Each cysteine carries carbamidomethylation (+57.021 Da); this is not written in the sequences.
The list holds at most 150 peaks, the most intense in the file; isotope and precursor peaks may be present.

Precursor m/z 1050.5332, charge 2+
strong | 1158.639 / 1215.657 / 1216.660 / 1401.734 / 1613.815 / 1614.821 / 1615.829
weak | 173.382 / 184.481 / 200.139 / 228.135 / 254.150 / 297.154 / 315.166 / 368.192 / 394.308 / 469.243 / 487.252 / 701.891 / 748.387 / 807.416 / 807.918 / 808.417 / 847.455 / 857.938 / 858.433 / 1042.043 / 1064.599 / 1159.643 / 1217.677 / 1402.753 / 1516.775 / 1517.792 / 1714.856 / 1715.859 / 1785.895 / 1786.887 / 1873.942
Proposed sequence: NLSATPDWGPTLVEELTTR
Probability: 99%
Other contenders: n/a
Theoretical neutral mass: 2099.0535 Da; Backbone bonds with an ion: 10 of 18; Taxon: Ferrimicrobium acidiphilum; Precursor neutral mass: 2099.052 Da; Order not shown by the fragments: N1-L2, P10-L12, E14-R19
Peak annotations: 200.14 = a2, 228.14 = b2, 297.15 = b3-H2O, 315.17 = b3, 368.19 = b4-H2O, 469.24 = b5-H2O, 487.25 = b5, 748.39 = y6, 807.42 = y14 2+, 807.92 = y14 2+ M+1, 808.42 = y14 2+ M+2, 847.46 = y7, 857.94 = y15 2+, 858.43 = y15 2+ M+1, 1158.64 = y10, 1159.64 = y10 M+1, 1215.66 = y11, 1216.66 = y11 M+1, 1401.73 = y12, 1516.78 = y13, 1613.82 = y14, 1614.82 = y14 M+1, 1615.83 = y14 M+2, 1714.86 = y15, 1715.86 = y15 M+1, 1785.90 = y16, 1786.89 = y16 M+1

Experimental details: Sample from Ferrimicrobium acidiphilum DSM 19497. Digestion protease: trypsin. Mass spectrometer Orbitrap Fusion, fragmentation HCD.